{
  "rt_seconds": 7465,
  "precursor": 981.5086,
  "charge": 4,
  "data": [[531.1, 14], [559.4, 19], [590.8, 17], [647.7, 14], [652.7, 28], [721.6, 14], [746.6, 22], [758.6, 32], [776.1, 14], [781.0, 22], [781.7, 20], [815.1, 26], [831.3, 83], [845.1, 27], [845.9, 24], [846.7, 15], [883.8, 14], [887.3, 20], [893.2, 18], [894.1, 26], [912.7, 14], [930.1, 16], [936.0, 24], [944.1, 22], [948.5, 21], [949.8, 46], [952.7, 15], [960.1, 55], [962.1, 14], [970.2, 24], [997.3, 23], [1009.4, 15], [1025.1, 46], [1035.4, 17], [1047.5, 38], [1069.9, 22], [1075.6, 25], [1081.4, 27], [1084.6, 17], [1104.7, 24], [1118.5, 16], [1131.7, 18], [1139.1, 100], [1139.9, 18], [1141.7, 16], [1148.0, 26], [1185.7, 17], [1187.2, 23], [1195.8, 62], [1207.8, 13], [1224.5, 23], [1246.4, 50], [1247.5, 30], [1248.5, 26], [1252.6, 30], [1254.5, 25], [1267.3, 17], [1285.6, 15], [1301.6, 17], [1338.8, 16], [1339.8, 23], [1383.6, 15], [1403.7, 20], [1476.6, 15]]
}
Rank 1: (tmt)-IESSSSQVAEGQTLDLNC(cam)LVAGQAHAQVTWHK(tmt) 90%
Mods: a TMT 6/10/11-plex tag on the N-terminus, carbamidomethylation on C18 and a TMT 6/10/11-plex tag on K32 | Chemical formula: C163[13C]8H274N46[15N]2O55S | Explained intensity: 35% | Bond coverage: 13 of 31 | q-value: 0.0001 | Neutral mass: 3922.005 Da | Order not shown by the fragments: I1-S3, G11-Q12, N17-L19, V20-A21, G22-K32
Fragment annotation: 559.4 = b3 | 721.6 = y17^3+ | 746.6 = y11^2+ | 831.3 = y20^3+ | 936.0 = y23^3+ | 948.5 = b7 | 1025.1 = y16^2+ | 1035.4 = y26^3+ | 1047.5 = b8 | 1118.5 = b9 | 1131.7 = b19^2+ | 1139.1 = y18^2+ | 1195.8 = y19^2+ | 1207.8 = b21-H2O^2+ | 1246.4 = y20^2+ | 1338.8 = y22^2+

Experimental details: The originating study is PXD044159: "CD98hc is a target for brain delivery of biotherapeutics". Material from Homo sapiens was analysed. Proteins were digested with trypsin. Note that the data were acquired on Orbitrap Fusion with CID fragmentation. Fragment tolerance: 0.5 m/z.